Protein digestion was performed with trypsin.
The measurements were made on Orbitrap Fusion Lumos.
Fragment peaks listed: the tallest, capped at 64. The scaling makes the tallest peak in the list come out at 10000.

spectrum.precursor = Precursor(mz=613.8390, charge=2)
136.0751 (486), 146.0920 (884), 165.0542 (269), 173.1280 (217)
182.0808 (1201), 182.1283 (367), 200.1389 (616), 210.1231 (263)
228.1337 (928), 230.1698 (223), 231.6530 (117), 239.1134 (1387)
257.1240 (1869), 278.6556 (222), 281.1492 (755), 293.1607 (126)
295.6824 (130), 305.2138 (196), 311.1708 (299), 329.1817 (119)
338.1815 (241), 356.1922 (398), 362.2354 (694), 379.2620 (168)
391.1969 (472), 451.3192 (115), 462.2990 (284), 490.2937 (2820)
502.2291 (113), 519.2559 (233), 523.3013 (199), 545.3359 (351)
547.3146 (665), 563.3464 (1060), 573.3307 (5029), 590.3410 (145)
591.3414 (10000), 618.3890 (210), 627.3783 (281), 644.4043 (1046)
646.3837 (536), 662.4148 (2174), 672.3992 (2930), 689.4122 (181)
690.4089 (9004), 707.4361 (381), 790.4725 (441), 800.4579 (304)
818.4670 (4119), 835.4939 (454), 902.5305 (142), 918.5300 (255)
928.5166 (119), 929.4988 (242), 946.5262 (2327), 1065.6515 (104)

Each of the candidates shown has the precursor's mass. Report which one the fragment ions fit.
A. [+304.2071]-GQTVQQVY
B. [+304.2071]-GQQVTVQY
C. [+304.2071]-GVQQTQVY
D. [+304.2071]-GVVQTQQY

Option A. Count of matched b and y ions: 8 for A, 4 for B, 5 for C and 2 for D.

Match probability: 0.99
Ions assigned: 182.0808 (y(1)), 281.1492 (y(2)), 362.2354 (b(1)), 490.2937 (b(2)), 591.3414 (b(3)), 690.4089 (b(4)), 818.4670 (b(5)), 946.5262 (b(6)), 391.1969 (y(3)-H2O), 519.2559 (y(4)-H2O), 573.3307 (b(3)-H2O), 672.3992 (b(4)-H2O), 800.4579 (b(5)-H2O), 928.5166 (b(6)-H2O), 929.4988 (b(6)-NH3), 462.2990 (a(2)), 563.3464 (a(3)), 662.4148 (a(4)), 790.4725 (a(5)), 918.5300 (a(6)), 200.1389 (int(VQ-CO)), 228.1337 (int(VQ)), 257.1240 (int(QQ)), 311.1708 (int(QTV-H2O)), 329.1817 (int(QTV)), 356.1922 (int(VQQ)), 136.0751 (immonium Y), 305.2138 (whole tag)